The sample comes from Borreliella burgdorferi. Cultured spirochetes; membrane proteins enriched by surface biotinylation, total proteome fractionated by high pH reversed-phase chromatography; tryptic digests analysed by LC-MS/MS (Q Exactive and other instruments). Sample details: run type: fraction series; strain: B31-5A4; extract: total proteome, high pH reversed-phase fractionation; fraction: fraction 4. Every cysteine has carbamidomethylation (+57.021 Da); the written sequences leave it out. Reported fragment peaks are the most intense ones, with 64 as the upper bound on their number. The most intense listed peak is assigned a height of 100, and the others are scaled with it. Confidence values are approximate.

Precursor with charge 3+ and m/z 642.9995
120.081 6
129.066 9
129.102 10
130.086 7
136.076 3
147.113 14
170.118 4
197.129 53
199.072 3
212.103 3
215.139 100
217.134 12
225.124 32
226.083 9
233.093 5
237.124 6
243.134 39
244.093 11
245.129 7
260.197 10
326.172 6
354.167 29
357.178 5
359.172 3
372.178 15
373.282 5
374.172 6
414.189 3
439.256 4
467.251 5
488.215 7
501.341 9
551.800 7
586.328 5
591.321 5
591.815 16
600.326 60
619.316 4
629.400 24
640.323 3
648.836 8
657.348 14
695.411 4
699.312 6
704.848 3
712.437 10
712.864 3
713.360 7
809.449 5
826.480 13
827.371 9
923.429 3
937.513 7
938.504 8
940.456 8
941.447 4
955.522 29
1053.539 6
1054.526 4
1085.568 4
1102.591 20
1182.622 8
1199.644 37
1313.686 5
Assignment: (ac)-ITLFNN(deam)KLDES(ph)RILK
Probability correct: 80%
Next best: (ac)-ITLFN(deam)NKLDES(ph)RILK [10%]
The site of the modification is ambiguous.
Ion assignments, taking the likeliest candidate: 1102.591 [b9], 147.113 [y1], 260.197 [y2], 129.102 [y1-H2O], 940.456 [y7], 648.836 [y10²⁺], 130.086 [y1-NH3], 551.800 [b9²⁺], 120.081 [imm(F)], 1053.539 [y8], 373.282 [y3], 591.321 [y9²⁺], 941.447 [y7 13C], 1085.568 [b9-NH3], 1054.526 [y8 13C], 640.323 [y10-NH3²⁺], 923.429 [y7-NH3]